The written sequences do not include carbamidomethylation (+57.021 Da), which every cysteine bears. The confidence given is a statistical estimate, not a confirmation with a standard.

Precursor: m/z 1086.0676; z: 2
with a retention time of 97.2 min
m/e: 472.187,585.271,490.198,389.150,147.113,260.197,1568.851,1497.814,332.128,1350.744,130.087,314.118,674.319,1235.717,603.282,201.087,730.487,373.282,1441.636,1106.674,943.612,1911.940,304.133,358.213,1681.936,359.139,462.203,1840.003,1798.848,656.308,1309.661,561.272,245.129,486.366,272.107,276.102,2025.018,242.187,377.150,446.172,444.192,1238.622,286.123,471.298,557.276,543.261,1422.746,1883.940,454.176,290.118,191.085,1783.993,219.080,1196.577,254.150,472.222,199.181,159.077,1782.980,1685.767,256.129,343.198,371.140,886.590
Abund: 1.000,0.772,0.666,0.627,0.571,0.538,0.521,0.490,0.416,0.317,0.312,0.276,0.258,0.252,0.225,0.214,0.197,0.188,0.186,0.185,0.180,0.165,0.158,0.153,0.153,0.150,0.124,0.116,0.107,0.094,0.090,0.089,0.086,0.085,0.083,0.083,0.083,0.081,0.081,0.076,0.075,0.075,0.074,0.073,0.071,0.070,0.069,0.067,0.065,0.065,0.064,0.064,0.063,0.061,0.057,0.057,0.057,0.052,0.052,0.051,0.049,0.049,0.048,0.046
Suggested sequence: (ac)-ASMGTLAFDEYGRPFLIIK
Assignment confidence: almost certain, 99%
Mass error: +3.4 ppm | Bond coverage: 16 of 18 | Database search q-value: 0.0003 | Protein match: T-complex protein 1 subunit epsilon (CCT5, P48643) | Residues: 2-20 | Organism: Homo sapiens | Stretches of unproven order: A1-S2, P14-F15
Peaks accounted for:
- 147.113: y1
- 260.197: y2
- 373.282: y3
- 486.366: y4
- 730.487: y6
- 886.590: y7
- 943.612: y8
- 1106.674: y9
- 1235.717: y10
- 1350.744: y11
- 1497.814: y12
- 1568.851: y13
- 1681.936: y14
- 1782.980: y15
- 1840.003: y16
- 201.087: b2
- 332.128: b3
- 389.150: b4
- 490.198: b5
- 603.282: b6
- 674.319: b7
- 1441.636: b13
- 1685.767: b15
- 1798.848: b16
- 1911.940: b17
- 2025.018: b18
- 130.087: y1-NH3
- 242.187: y2-H2O
- 314.118: b3-H2O
- 371.140: b4-H2O
- 472.187: b5-H2O
- 585.271: b6-H2O
- 656.308: b7-H2O
- 304.133: a3
- 462.203: a5
- 1883.940: a17
- 159.077: internal-GT
- 191.085: internal-SM-CO
- 219.080: internal-SM
- 245.129: internal-PF
- 272.107: internal-MGT-H2O
- 276.102: internal-SMG
- 290.118: internal-MGT
- 343.198: internal-GTLA
- 358.213: internal-PFL
- 377.150: internal-SMGT
- 471.298: internal-PFLI
- 1783.993: y15 isotope

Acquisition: Source organism: Homo sapiens. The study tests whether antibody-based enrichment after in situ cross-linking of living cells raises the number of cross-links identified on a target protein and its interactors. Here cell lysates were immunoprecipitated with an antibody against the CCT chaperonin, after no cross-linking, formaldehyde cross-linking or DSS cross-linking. The sample: material: cells; treatment: in situ cross-linking with DSS; extract: anti-CCT antibody immunoprecipitation. Protease for the digest: trypsin. Fragmentation: HCD; instrument: Q Exactive HF.